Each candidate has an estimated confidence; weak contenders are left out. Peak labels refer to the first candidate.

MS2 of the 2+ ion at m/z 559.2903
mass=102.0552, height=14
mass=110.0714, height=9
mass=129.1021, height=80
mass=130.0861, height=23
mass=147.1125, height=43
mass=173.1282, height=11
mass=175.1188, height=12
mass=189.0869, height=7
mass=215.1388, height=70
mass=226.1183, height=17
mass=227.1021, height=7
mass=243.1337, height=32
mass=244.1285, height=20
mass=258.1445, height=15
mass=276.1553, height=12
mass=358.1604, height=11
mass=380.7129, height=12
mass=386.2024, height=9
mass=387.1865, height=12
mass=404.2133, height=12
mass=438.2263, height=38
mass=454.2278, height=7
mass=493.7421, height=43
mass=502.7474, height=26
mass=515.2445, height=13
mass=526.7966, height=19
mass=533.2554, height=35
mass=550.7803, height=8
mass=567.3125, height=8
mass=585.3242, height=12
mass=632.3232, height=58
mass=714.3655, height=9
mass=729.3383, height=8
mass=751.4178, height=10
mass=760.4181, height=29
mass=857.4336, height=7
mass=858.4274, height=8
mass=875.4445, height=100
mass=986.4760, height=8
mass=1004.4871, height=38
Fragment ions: 102.0552 -> imm E | 129.1021 -> y1-H2O | 130.0861 -> y1-NH3 | 147.1125 -> y1 | 215.1388 -> a2 | 243.1337 -> b2 | 244.1285 -> int(DK) | 258.1445 -> y2-H2O | 276.1553 -> y2 | 358.1604 -> b3 | 380.7129 -> y6^2 | 386.2024 -> y3-H2O | 387.1865 -> y3-NH3 | 404.2133 -> y3 | 438.2263 -> y7^2 | 493.7421 -> y8-H2O^2 | 502.7474 -> y8^2 | 515.2445 -> y4-H2O | 533.2554 -> y4 | 550.7803 -> p-NH3^2 | 567.3125 -> b5-H2O | 585.3242 -> b5 | 632.3232 -> y5 | 714.3655 -> b6 | 760.4181 -> y6 | 857.4336 -> y7-H2O | 875.4445 -> y7 | 986.4760 -> y8-H2O | 1004.4871 -> y8
Rank 1: LEDKVEQEK
Probability correct: 99%
Modified residues: none
Calculated mass: 1116.5663 Da
Error: -0.2 ppm
Explained intensity: 87%
Organism: Homo sapiens
Measured neutral mass: 1116.566 Da
Stretches of unproven order: none

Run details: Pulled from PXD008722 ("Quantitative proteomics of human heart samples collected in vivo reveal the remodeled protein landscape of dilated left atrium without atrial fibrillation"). The sample material stems from Homo sapiens. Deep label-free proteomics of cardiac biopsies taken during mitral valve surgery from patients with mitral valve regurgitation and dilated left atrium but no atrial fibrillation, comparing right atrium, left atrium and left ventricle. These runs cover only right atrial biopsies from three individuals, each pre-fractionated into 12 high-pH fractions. Conditions of this sample: material: right atrium biopsy; clinical group: mitral valve regurgitation; fraction: 3. Digestion of the proteins employed trypsin. Instrument: Q Exactive, HCD.